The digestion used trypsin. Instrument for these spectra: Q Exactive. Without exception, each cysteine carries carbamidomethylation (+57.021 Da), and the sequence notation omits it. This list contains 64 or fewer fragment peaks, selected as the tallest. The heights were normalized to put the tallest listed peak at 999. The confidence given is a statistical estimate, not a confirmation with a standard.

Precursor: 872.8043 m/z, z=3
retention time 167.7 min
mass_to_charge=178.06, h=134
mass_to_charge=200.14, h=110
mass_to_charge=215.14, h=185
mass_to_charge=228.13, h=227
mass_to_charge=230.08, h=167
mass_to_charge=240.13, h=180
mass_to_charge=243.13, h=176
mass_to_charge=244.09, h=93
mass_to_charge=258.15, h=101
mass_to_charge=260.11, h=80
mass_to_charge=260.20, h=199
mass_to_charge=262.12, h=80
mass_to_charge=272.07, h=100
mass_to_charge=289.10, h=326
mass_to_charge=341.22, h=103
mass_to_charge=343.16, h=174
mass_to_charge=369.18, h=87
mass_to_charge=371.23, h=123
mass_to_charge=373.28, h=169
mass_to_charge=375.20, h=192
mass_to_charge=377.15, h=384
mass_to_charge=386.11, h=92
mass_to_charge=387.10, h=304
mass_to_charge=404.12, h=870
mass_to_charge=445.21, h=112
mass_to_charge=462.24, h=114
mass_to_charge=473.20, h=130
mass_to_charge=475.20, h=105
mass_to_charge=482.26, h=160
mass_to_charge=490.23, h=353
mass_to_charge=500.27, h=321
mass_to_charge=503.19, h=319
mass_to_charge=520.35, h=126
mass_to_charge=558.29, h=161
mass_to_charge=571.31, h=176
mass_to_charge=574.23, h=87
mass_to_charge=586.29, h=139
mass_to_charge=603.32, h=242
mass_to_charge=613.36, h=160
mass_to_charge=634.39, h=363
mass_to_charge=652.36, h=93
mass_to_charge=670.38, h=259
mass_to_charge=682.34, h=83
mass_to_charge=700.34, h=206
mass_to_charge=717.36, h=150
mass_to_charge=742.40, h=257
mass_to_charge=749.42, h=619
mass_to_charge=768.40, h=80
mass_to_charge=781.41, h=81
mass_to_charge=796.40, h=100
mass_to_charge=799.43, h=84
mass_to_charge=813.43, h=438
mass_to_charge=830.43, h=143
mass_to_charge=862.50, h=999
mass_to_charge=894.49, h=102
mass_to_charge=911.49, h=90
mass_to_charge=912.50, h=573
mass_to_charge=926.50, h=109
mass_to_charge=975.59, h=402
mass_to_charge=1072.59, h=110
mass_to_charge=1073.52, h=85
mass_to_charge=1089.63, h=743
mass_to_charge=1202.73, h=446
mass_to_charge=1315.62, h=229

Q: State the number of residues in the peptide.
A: Number of residues: 22.

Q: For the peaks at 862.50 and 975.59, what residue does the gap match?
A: For a gap of 113.09, the match is leucine or isoleucine (L/I), with residue mass 113.08.

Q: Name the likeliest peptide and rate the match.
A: IEKELEAVCQDVLNLLDNFLIK
Estimated confidence: confident
Next best: -

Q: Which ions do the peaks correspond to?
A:
862.50	y7+
404.12	internal-CQD
1089.63	y9+
749.42	y6+
912.50	b8+
813.43	b7+
975.59	y8+
377.15	internal-DNF
634.39	y5+
490.23	internal-LDNF
289.10	internal-CQ
500.27	b4+
503.19	internal-VCQD
742.40	b6+
1315.62	b11+
228.13	internal-LN
260.20	y2+
375.20	internal-NFL
215.14	a2+
240.13	internal-EK-H2O
243.13	b2+
343.16	internal-QDV
373.28	y3+
230.08	internal-DN
482.26	b4-H2O+
613.36	b5+
520.35	y4+
371.23	b3+
200.14	internal-LN-CO
341.22	internal-LNL
894.49	b8-H2O+
258.15	internal-EK
244.09	internal-QD
260.11	internal-VC
262.12	internal-NF

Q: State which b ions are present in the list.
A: b2, b3, b4, b5, b6, b7, b8 and b11.

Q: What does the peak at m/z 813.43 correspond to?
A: You are looking at b7+ at m/z 813.43, which corresponds to the first 7 residues (IEKELEA), charge 1+.